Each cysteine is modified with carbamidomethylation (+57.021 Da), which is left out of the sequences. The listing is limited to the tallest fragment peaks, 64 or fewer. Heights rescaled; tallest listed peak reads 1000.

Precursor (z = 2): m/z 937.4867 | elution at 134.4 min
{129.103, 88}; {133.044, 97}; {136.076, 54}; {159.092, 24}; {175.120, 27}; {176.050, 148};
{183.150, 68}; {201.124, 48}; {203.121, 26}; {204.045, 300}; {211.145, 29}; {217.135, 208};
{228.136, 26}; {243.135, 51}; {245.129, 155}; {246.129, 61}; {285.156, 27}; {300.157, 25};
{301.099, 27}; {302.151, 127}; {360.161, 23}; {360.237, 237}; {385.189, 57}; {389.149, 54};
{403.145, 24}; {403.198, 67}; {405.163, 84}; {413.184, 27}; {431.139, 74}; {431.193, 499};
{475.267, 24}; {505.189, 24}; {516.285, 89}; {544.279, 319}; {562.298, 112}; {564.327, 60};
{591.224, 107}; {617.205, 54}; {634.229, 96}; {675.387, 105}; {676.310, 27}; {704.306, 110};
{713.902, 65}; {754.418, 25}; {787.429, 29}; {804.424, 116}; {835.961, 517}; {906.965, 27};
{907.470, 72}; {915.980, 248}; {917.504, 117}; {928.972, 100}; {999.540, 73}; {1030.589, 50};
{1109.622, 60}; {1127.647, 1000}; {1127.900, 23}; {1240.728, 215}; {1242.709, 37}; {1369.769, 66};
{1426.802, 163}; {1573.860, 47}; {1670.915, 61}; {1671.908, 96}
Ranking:
1. [Carbamyl]-CPFGELPLLEISDGRK, probability 90%
Modified residues: carbamylation on the N-terminus
Molecular formula: C82H132N22O26S
Mass error: +9.8 ppm
Cleavages seen: 13 of 15
From protein: Glutathione transferase (NEMVEDRAFT_v1g192646, A7SR87)
Residues whose order the peaks leave open: G14-K16
Fragment assignments:
{129.103, 88} <y1-H2O>; {133.044, 97} <Imm-C(cam)>; {136.076, 54} <?>; {159.092, 24} <?>; {175.120, 27} <?>; {176.050, 148} <a1>;
{183.150, 68} <internal LP-CO>; {201.124, 48} <internal IS>; {203.121, 26} <?>; {204.045, 300} <b1>; {211.145, 29} <internal LP>; {217.135, 208} <internal PF-CO>;
{228.136, 26} <?>; {243.135, 51} <internal EL>; {245.129, 155} <internal PF>; {246.129, 61} <?>; {285.156, 27} <?>; {300.157, 25} <internal GEL>;
{301.099, 27} <b2>; {302.151, 127} <internal PFG>; {360.161, 23} <?>; {360.237, 237} <y3>; {385.189, 57} <?>; {389.149, 54} <?>;
{403.145, 24} <?>; {403.198, 67} <?>; {405.163, 84} <?>; {413.184, 27} <?>; {431.139, 74} <?>; {431.193, 499} <internal PFGE>;
{475.267, 24} <y4>; {505.189, 24} <b4>; {516.285, 89} <?>; {544.279, 319} <y5-H2O>; {562.298, 112} <y5>; {564.327, 60} <y10++>;
{591.224, 107} <?>; {617.205, 54} <?>; {634.229, 96} <b5>; {675.387, 105} <y6>; {676.310, 27} <?>; {704.306, 110} <?>;
{713.902, 65} <y13++>; {754.418, 25} <?>; {787.429, 29} <y14++>; {804.424, 116} <y7>; {835.961, 517} <y15++>; {906.965, 27} <?>;
{907.470, 72} <?>; {915.980, 248} <?>; {917.504, 117} <y8>; {928.972, 100} <precursor-NH3++>; {999.540, 73} <?>; {1030.589, 50} <y9>;
{1109.622, 60} <y10-H2O>; {1127.647, 1000} <y10>; {1127.900, 23} <?>; {1240.728, 215} <y11>; {1242.709, 37} <?>; {1369.769, 66} <y12>;
{1426.802, 163} <y13>; {1573.860, 47} <y14>; {1670.915, 61} <y15>; {1671.908, 96} <y15 isotope>

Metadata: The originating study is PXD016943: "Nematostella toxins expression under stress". Sampled organism(s): Nematostella vectensis. Sample conditions: material: whole polyps (3 females pooled); strain: North Carolina population; treatment: control (20 °C, normal conditions). The peptides come from proteins digested with trypsin. The measurements used Q Exactive as the mass spectrometer and HCD for fragmentation.